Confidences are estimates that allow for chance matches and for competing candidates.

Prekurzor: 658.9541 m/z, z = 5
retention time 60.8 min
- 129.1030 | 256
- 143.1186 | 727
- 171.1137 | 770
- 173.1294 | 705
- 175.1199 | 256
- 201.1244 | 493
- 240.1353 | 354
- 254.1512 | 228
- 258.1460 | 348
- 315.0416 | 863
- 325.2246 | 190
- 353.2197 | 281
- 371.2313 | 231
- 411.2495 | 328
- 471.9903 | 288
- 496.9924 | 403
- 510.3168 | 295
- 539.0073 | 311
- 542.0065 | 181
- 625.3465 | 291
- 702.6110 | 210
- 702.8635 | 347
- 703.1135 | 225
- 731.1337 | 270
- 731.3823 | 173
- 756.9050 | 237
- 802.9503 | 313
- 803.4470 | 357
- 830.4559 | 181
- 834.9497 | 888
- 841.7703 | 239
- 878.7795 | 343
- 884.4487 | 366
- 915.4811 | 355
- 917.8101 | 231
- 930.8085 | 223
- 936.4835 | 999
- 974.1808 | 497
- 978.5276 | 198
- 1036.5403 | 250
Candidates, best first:
- VASLIGVEGGHSIDSSLGVLRALYQLGM(ox)RYL (60%)
- none of these (40%)
Annotation:
834.9497	y14(2+)
978.5276	y17(2+)
884.4487	y24(3+)
936.4835	y26(3+)
974.1808	y27(3+)
171.1137	b2
258.1460	b3
371.2313	b4
240.1353	b3-H2O
353.2197	b4-H2O
702.8635	b15-H2O(2+)
143.1186	a2
173.1294	int. SL-CO
201.1244	int. SL

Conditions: The analysed material came from Homo sapiens. MS/MS fragmentation: HCD.